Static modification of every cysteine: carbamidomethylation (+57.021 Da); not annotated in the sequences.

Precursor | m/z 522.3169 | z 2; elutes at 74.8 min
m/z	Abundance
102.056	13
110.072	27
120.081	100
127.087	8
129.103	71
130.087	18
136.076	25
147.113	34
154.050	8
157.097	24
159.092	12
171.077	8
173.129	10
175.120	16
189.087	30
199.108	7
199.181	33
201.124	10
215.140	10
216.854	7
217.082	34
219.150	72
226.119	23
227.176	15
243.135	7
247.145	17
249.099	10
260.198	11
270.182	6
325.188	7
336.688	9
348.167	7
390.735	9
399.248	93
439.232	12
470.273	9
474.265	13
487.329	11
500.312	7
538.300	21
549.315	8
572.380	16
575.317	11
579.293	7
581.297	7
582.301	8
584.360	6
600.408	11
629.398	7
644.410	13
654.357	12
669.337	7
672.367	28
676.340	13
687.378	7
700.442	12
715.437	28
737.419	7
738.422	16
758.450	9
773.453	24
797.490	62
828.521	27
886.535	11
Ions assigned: 147.113 (y1 +K), 260.198 (y2 +I), 572.380 (y5 +VNV), 700.442 (y6 +Q), 797.490 (y7 +P), 399.248 (y7++), 247.145 (b2 +VF), 129.103 (y1-H2O), 130.087 (y1-NH3), 390.735 (y7-NH3++), 219.150 (a2), 325.188 (PQV internal), 439.232 (PQVN internal), 538.300 (PQVNV internal), 120.081 (immonium F)
Best match: VFPQVNVIK 99%
Modified residues: none
Precursor mass error: +1.7 ppm
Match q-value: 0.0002
Source protein: Alpha-N-acetylglucosaminidase (Naglu, O88325)
Order taken from the database: V1-F2, V5-V7

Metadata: Sampled organism(s): Mus musculus. Sample conditions: genotype: wild type; health: healthy. Proteolysis: trypsin. The instrument was Q Exactive HF-X, and the fragmentation method was HCD.